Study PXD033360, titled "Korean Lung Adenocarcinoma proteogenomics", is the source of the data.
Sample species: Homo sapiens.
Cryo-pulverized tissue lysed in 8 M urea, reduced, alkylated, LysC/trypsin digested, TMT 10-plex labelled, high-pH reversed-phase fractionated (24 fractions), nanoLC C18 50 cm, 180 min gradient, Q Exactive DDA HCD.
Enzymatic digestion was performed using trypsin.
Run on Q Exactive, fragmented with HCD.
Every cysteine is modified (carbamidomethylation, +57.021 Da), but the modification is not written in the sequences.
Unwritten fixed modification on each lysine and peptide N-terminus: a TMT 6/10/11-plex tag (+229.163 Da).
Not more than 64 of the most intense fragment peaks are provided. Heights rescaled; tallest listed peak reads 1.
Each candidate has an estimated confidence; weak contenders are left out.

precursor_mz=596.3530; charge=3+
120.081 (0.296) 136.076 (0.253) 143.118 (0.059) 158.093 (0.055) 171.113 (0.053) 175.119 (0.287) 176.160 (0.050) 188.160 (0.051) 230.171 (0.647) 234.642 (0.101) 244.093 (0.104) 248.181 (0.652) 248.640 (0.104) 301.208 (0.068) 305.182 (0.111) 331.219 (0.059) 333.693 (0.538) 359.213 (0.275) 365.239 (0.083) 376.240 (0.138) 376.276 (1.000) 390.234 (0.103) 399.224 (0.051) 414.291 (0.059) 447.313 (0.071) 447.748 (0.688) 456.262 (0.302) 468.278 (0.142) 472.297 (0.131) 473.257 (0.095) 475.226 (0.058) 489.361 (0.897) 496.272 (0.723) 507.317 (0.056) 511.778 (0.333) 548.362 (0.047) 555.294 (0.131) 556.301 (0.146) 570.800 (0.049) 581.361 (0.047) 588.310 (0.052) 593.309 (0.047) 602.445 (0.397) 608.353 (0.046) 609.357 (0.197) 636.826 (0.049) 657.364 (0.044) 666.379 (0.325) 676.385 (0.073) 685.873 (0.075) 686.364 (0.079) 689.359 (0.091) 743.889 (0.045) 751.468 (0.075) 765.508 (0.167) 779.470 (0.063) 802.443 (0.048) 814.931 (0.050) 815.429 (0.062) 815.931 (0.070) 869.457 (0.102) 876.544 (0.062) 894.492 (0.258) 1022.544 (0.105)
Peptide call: EHLGLDQYIIK
Est. probability: 0.99
Not ruled out: none in contention
Elemental formula: C77[13C]8H137N17[15N]2O22
Precursor error: -1.3 ppm
Matched intensity: 67%
Cleavages seen: 10 of 10
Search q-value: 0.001
Protein match: Calcium uptake protein 1, mitochondrial (MICU1, Q9BPX6)
Residues: 164-174
Taxon: Homo sapiens
Neutral mass: 1786.037 Da
Residues whose order the peaks leave open: none
Fragment ions: imm(Y) at 136.076, int. LG-CO at 143.118, int. LG at 171.113, intact tag at 230.171, int. DQ at 244.093, b2++ at 248.640, b3++ at 305.182, a1 at 331.219, b4++ at 333.693, b1 at 359.213, y1 at 376.276, b5++ at 390.234, int. LGLD at 399.224, b6++ at 447.748, a2 at 468.278, y2 at 489.361, b2 at 496.272, b7++ at 511.778, a3 at 581.361, b8++ at 593.309, y3 at 602.445, b3 at 609.357, b4 at 666.379, a5 at 751.468, y4 at 765.508, b5 at 779.470, y5-NH3 at 876.544, b6 at 894.492, b7 at 1022.544